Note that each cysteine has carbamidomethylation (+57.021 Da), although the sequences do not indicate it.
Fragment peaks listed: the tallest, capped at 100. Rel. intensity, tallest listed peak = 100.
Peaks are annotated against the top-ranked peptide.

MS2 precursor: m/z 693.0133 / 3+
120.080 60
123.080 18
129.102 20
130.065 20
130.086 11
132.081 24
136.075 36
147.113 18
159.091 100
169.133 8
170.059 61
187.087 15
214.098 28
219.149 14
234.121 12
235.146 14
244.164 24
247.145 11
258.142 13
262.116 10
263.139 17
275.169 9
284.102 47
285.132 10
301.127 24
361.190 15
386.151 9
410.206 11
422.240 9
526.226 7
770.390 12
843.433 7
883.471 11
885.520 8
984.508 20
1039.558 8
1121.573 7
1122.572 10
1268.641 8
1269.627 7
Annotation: y1 +K (147.113) | y2 +Q (275.169) | y3 +F (422.240) | y6 +GQY (770.390) | y7 +L (883.471) | y8 +T (984.508) | y9 +H (1121.573) | y10 +F (1268.641) | b2 +WN (301.127) | y1-H2O (129.102) | y1-NH3 (130.086) | y2-NH3 (258.142) | b2-NH3 (284.102) | FV-CO internal (219.149) | VY-CO internal (235.146) | FV internal (247.145) | VY internal (263.139) | FH internal (285.132) | NFV internal (361.190) | FVY internal (410.206) | Imm-F (120.080) | Imm-Y (136.075) | Imm-W (159.091)
Suggested sequence: WNFVYVFHTLGQYFQK
How sure: high
PTMs: none
Monoisotopic mass: 2076.0258 Da
Cleavages seen: 9 of 15
Protein match: Transmembrane glycoprotein NMB (Gpnmb, Q6P7C7)
Residues the ladder does not order: W1-N2, F3-V6, G11-Y13

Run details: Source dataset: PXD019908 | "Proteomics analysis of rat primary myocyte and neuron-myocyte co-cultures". Sample source (organism): Rattus norvegicus. The enzyme used for digestion was trypsin. Run on Q Exactive.